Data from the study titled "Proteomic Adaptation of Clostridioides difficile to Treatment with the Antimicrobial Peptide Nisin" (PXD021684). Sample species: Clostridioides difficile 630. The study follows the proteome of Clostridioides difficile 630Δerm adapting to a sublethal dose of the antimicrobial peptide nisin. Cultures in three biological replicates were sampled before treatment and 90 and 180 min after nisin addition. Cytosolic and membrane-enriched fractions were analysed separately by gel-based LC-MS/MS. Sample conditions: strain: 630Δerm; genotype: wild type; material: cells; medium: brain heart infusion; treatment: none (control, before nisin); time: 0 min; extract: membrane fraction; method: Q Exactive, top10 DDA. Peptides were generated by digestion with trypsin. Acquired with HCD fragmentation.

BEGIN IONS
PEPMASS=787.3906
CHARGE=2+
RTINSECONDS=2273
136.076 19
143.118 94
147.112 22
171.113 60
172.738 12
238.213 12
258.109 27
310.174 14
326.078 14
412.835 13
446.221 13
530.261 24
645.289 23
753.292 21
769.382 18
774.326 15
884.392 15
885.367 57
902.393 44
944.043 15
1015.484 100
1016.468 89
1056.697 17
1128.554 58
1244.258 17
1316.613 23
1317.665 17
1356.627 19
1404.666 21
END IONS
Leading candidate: GISSTIIQEN[Deamidated]GYYK (confidence 99%)
Molecular formula: C70H108N16O25; Mass error: -0.3 ppm; Backbone bonds with an ion: 10 of 13; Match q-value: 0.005; Protein match: Sporulation protein (CD630_27170, Q183F0); Organism: Clostridioides difficile; Neutral mass: 1572.767 Da; Residues whose order the peaks leave open: G1-I2, S4-T5, G11-Y12
Identified fragments:
147.11,y1
310.17,y2
530.26,y4
645.29,y5
774.33,y6
902.39,y7
1015.48,y8
1128.55,y9
1316.61,y11
171.11,b2
446.22,b5
884.39,y7-H2O
885.37,y7-NH3
143.12,a2
258.11,internal-QE
136.08,imm. Y